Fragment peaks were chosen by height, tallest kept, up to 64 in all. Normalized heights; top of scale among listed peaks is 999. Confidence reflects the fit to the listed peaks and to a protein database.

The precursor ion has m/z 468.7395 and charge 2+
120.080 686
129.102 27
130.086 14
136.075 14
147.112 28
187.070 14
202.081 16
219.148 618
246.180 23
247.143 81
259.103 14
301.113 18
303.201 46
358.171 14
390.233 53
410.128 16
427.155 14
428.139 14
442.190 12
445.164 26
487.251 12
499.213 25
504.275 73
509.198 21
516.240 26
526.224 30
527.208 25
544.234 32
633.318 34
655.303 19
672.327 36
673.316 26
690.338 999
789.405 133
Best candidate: FVGENSGVK
Probability: 0.99
Next best: none close
PTMs: none | Chemical formula: C41H65N11O14 | Monoisotopic mass: 935.4712 Da | Intensity explained: 92% | From protein: Interleukin-37 (IL37, Q9NZH6) | Location: 3-11 | Taxon: Homo sapiens
Fragment matches: 120.080 imm(F); 129.102 y1-H2O; 130.086 y1-NH3; 147.112 y1; 187.070 internal-GE; 202.081 internal-NS; 219.148 a2; 246.180 y2; 247.143 b2; 259.103 internal-NSG; 301.113 internal-GEN; 303.201 y3; 358.171 internal-NSGV; 390.233 y4; 487.251 y5-NH3; 504.275 y5; 633.318 y6; 672.327 y7-H2O; 673.316 y7-NH3; 690.338 y7; 789.405 y8

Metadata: Sample: Homo sapiens. Fragmentation was carried out by HCD.